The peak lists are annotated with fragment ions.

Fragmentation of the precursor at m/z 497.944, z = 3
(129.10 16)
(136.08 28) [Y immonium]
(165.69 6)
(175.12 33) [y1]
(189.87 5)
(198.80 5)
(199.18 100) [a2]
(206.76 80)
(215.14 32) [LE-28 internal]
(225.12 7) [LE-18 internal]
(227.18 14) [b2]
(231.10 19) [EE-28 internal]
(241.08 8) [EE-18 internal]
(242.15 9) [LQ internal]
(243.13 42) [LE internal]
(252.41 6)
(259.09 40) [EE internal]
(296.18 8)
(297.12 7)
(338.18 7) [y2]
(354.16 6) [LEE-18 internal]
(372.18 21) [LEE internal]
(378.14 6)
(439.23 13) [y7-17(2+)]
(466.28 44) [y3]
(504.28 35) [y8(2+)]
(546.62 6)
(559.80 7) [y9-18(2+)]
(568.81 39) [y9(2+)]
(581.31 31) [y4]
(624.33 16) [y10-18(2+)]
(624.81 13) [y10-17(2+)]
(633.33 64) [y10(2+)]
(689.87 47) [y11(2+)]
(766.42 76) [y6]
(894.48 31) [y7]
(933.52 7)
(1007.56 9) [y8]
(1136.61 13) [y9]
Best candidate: ILEELQGKDKYR (99%)
Monoisotopic mass: 1490.8093 Da; Matched intensity: 84%; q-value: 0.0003; From protein: DUF655 domain-containing protein (PFDSM3638_09365, A0A5C0XXH2); Protein positions: 183-194; Species: Pyrococcus furiosus; Residues whose order the peaks leave open: G7-K8

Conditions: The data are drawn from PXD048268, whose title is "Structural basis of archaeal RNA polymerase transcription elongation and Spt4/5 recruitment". Source organism: Pyrococcus furiosus. Recorded for this sample: strain: HisOnly; material: His-tag affinity eluate from cell lysate; genotype: plasmid expressing 6xHis-tag only; treatment: pulldown bait: His-tag only (control); time: 12 hours growth; medium: half-strength SME with yeast extract, peptone, pyruvate; setting: 95 °C, anaerobic. Digestion: trypsin. Acquisition instrument: Q Exactive HF.